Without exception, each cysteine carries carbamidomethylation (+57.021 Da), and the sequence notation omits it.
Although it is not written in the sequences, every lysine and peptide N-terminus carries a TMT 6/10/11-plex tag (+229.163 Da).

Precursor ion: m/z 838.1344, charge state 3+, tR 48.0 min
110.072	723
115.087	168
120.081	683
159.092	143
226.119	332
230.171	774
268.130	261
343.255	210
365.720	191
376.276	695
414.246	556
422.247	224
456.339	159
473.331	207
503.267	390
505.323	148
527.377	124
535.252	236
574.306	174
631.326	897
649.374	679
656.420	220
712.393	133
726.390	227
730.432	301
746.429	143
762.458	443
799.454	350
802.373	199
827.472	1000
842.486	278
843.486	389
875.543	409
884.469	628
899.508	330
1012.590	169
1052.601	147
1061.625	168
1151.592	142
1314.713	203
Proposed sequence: ILAEADGLSTNHWLIGTDK 99%
PTMs: only the fixed ones | Chemical formula: C107[13C]8H184N26[15N]2O34 | Calculated mass: 2511.3739 Da | Error: +3.0 ppm | Matched intensity: 48% | Cleavages seen: 13 of 18 | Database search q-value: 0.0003 | Organism: Homo sapiens | Observed mass: 2511.381 Da
Peak assignments:
110.072	723 (H immonium)
115.087	168 (?)
120.081	683 (?)
159.092	143 (W immonium)
226.119	332 (?)
230.171	774 (cleaved tag)
268.130	261 (?)
343.255	210 (b1)
365.720	191 (?)
376.276	695 (y1)
414.246	556 (?)
422.247	224 (?)
456.339	159 (b2)
473.331	207 (?)
503.267	390 (?)
505.323	148 (?)
527.377	124 (b3)
535.252	236 (?)
574.306	174 (?)
631.326	897 (?)
649.374	679 (y4)
656.420	220 (b4)
712.393	133 (?)
726.390	227 (b12++)
730.432	301 (?)
746.429	143 (?)
762.458	443 (y5)
799.454	350 (?)
802.373	199 (?)
827.472	1000 (?)
842.486	278 (b6)
843.486	389 (?)
875.543	409 (y6)
884.469	628 (y14-H2O++)
899.508	330 (b7)
1012.590	169 (b8)
1052.601	147 (?)
1061.625	168 (y7)
1151.592	142 (?)
1314.713	203 (b11)

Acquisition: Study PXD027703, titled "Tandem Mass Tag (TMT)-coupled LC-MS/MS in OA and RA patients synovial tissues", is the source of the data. Derived from Homo sapiens. Synovial tissue lysed in SDT buffer (SDS, Tris, DTT), trypsin digestion, TMT labelling, high pH reversed-phase fractionation into fractions, LC-MS/MS on Q Exactive. Conditions of this sample: run type: fraction series; material: synovial tissue; mixed groups: rheumatoid arthritis pools and osteoarthritis pools; extract: high pH reversed-phase peptide fraction. Enzymatic digestion was performed using trypsin. Measured on Q Exactive (HCD).